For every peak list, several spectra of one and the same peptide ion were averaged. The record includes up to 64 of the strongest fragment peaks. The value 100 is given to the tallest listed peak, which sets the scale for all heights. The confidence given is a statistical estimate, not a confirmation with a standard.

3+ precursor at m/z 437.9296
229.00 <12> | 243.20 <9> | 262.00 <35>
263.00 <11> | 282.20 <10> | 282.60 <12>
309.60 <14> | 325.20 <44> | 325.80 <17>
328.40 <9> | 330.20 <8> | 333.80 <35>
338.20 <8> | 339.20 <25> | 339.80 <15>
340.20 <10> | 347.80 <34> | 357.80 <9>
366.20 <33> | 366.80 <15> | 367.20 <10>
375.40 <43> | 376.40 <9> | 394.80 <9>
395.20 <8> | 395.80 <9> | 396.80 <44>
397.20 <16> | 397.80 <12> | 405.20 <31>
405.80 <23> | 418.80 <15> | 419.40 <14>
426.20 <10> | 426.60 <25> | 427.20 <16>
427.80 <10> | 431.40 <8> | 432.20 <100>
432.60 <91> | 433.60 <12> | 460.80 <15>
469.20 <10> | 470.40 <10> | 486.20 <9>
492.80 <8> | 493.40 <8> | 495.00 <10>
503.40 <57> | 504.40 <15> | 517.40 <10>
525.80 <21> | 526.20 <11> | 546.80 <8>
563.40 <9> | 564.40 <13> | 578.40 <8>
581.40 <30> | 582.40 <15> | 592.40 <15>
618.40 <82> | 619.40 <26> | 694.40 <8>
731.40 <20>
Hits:
- KKAPGVLDQISR: 99%
PTMs: none
Calculated mass: 1310.7670 Da
Intensity explained: 45%
Backbone bonds with an ion: 7 of 11
Residues whose order the peaks leave open: K2-A3, P4-V6, S11-R12
Assignments:
y2 262.00
b3 328.40
b7++ 347.80
y6++ 366.20
y3 375.40
y3 13C 376.40
b8++ 405.20
p-H2O+++ 432.20
y9++ 492.80
y4 503.40
y4 13C 504.40
b10++ 525.80
b6 581.40
b6 13C 582.40
y11++ 592.40
y5 618.40
y5 13C 619.40
b7 694.40
y6 731.40

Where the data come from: Taxon: Danio rerio. Fragmentation technique: CID. Fragments were measured at unit resolution, so match them within 0.5 m/z.